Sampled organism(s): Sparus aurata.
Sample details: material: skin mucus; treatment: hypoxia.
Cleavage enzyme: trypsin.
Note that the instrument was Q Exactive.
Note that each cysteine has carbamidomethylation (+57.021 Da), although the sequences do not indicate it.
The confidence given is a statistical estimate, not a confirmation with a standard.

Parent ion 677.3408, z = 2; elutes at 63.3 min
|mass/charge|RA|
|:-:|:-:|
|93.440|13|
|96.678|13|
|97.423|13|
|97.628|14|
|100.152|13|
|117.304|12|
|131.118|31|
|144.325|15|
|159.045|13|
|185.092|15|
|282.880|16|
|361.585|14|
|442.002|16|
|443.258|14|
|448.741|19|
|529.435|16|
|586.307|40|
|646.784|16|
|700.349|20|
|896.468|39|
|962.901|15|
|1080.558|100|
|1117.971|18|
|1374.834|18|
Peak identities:
185.09: int. PS
448.74: y8²⁺
586.31: y5
700.35: y6
896.47: y8
1080.56: y10
Potential peptides:
1) LCPSPVNPGWAR, probability 0.90
Elemental formula: C60H92N18O16S; Monoisotopic mass: 1352.6659 Da; Matched intensity: 46%; Cleavages seen: 4 of 11; Species: Sparus aurata; Observed mass: 1352.667 Da